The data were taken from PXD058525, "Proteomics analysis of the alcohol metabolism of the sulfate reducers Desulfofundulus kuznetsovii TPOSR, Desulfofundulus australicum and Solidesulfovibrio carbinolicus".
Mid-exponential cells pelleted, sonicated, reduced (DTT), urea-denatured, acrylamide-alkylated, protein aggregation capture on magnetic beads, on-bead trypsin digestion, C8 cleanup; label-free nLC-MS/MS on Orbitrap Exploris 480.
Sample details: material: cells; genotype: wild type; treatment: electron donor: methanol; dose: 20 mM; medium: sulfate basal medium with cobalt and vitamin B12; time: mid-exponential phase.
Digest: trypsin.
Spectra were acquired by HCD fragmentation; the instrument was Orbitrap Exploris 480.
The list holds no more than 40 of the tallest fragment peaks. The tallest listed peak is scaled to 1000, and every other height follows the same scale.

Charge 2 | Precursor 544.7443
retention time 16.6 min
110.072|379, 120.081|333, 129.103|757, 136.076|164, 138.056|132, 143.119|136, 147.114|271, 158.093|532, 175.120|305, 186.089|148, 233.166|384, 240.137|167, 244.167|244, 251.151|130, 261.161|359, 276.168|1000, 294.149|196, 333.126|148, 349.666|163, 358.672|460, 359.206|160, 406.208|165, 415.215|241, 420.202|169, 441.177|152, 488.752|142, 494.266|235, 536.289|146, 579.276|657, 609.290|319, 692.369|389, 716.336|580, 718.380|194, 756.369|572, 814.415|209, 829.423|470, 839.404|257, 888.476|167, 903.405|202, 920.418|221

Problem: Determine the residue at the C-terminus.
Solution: Lysine, written K.

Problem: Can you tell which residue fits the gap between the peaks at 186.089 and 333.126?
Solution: gap=147.037; residue=methionine (M) with oxidation; residue mass=147.035

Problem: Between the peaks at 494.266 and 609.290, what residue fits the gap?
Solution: They sit 115.024 apart, and that matches aspartate (D) (residue mass 115.027).

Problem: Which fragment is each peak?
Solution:
imm. F	120.081
y1-H2O	129.103
y1	147.114
a2	158.093
b2	186.089
y2	294.149
b3	333.126
y4	494.266
y5	609.290
y6-CH4SO	692.369
y6	756.369
y7-CH4SO	839.404
y7	903.405

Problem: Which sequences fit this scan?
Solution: NAM(ox)FDSIM(ox)K
Confidence: confident, 99%

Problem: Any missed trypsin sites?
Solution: Count: 0.

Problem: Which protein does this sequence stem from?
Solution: succinate dehydrogenase (C3Y92_04765, A0A4P6HHJ3, Solidesulfovibrio carbinolicus), residues 470 to 478.